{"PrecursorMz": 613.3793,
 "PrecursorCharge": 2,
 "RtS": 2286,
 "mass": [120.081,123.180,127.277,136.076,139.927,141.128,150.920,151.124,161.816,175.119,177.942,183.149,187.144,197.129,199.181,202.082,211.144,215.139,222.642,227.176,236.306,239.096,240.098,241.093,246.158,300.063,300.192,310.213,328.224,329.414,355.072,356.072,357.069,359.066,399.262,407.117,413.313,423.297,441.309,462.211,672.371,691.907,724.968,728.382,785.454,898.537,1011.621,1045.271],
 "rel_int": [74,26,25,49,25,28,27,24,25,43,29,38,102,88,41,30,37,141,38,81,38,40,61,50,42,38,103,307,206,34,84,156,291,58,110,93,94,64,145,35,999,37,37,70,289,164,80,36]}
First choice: LTLLIPETAVR
Confidence: firm
Modified residues: none | Monoisotopic mass: 1224.7442 Da | Mass error: -0.1 ppm | Intensity explained: 62% | Cleavages seen: 5 of 10 | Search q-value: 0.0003 | Neutral mass: 1224.744 Da
What each peak is: 175.119 -> y(1)+; 183.149 -> int(IP-CO); 187.144 -> a(2)+; 197.129 -> b(2)-H2O+; 199.181 -> int(LL-CO); 211.144 -> int(IP); 215.139 -> b(2)+; 227.176 -> int(LL); 310.213 -> b(3)-H2O+; 328.224 -> b(3)+; 413.313 -> a(4)+; 423.297 -> b(4)-H2O+; 441.309 -> b(4)+; 672.371 -> y(6)+; 785.454 -> y(7)+; 898.537 -> y(8)+; 1011.621 -> y(9)+

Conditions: The sample under study is from Homo sapiens. The study asks how SETD5 drives stemness of colorectal cancer cells and whether it mediates OGT-catalyzed O-GlcNAcylation of RNA polymerase II. For mass spectrometry, Flag-tagged SETD5 was expressed in HEK293T cells together with OGT under OGA inhibitor (Thiamet-G) treatment, immunoprecipitated, and gel-digested to map its O-GlcNAcylation sites. Proteins were proteolysed with trypsin. Fragment spectra were generated by HCD and measured on Orbitrap Fusion Lumos.